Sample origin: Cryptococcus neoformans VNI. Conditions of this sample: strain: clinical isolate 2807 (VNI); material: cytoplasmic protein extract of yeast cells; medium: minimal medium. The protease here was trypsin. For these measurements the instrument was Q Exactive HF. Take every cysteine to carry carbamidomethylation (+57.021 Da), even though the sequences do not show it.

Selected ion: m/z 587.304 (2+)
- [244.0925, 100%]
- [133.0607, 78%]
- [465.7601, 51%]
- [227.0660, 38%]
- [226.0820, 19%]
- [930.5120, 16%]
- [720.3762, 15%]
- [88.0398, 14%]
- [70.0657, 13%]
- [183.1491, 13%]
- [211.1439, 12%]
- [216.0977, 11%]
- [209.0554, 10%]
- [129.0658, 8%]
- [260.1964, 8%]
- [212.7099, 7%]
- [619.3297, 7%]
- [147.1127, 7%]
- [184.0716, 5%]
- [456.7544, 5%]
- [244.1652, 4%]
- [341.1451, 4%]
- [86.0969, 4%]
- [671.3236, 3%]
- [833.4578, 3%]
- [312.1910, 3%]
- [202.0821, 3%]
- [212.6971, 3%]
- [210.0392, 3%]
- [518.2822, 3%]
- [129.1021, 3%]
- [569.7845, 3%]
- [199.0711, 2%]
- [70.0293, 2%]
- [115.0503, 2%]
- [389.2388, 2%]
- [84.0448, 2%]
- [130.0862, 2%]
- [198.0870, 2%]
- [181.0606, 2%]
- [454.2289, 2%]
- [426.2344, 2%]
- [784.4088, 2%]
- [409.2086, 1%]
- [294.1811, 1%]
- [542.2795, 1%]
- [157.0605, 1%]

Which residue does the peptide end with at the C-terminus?
Lysine (K).

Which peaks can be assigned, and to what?
147.1127 y1; 260.1964 y2; 389.2388 y3; 518.2822 y4; 619.3297 y5; 720.3762 y6; 833.4578 y7; 930.5120 y8; 465.7601 y8(2+); 244.0925 b2; 341.1451 b3; 454.2289 b4; 129.1021 y1-18; 130.0862 y1-17; 456.7544 y8-18(2+); 226.0820 b2-18; 227.0660 b2-17; 88.0398 a1; 216.0977 a2; 426.2344 a4; 183.1491 internal PL-28; 211.1439 internal PL; 294.1811 internal PLT-18; 312.1910 internal PLT; 542.2795 internal PLTTE; 671.3236 internal PLTTEE; 70.0657 imm P; 84.0448 imm E-18; 86.0969 imm L/I

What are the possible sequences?
DQPLTTEELK, 99%

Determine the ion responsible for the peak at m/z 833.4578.
Ion: y7. m/z: 833.4578. Corresponds to the last 7 residues (LTTEELK), charge 1+.

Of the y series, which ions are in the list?
y1, y2, y3, y4, y5, y6, y7 and y8.

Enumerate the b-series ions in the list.
b2, b3 and b4.